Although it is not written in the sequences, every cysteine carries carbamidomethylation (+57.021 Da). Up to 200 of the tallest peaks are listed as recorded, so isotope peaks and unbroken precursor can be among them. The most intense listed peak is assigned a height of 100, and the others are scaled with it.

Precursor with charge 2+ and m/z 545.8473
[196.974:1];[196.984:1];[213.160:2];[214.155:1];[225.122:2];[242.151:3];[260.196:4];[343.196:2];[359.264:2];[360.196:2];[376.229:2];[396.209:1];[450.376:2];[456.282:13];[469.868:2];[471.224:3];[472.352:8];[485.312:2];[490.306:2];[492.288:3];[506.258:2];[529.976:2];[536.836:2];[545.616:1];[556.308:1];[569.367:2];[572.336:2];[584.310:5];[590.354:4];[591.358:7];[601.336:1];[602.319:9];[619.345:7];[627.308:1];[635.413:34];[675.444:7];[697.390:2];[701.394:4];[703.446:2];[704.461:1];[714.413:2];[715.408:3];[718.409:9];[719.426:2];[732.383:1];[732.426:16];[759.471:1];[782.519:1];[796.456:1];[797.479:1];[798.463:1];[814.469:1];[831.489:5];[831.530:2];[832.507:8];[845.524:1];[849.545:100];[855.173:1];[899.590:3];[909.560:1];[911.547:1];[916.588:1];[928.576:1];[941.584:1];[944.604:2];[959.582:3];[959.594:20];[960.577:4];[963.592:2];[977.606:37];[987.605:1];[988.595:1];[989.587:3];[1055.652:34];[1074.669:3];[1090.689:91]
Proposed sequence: LQK[hydroxyisobutyryl]YLVLK (prob. 90%)
Modified residues: hydroxyisobutyrylation on K3 | Molecular formula: C53H91N11O13 | Calculated mass: 1089.6798 Da | Error: +0.2 ppm | Intensity explained: 70% | Backbone bonds with an ion: 6 of 7 | From protein: Carnitine O-palmitoyltransferase 1, muscle isoform (Cpt1b, Q924X2) | Position in protein: 219-226 | Organism: Mus musculus | Neutral mass: 1089.680 Da | Residues whose order the peaks leave open: L7-K8
Annotation: 213.160 int LV, 214.155 a2, 225.122 b2-NH3, 242.151 b2, 260.196 y2, 343.196 int QK[hydroxyisobutyryl], 359.264 y3, 456.282 b3, 472.352 y4, 506.258 int QK[hydroxyisobutyryl]Y, 536.836 p-H2O++, 590.354 int K[hydroxyisobutyryl]YLV, 601.336 b4-H2O, 602.319 b4-NH3, 619.345 b4, 635.413 y5, 714.413 b5-H2O, 715.408 b5-NH3, 732.426 b5, 814.469 b6-NH3, 831.489 b6, 832.507 y6-NH3, 849.545 y6, 960.577 y7-NH3, 977.606 y7, 1090.689 p

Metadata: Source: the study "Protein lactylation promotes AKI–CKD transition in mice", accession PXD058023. Sample species: Mus musculus. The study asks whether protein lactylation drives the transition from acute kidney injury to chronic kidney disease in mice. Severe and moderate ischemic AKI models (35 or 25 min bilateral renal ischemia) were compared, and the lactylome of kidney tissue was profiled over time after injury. Experimental condition: material: kidney. The protease here was trypsin. These spectra were measured on timsTOF Pro. Note that fragments of known charge are reported as if singly charged.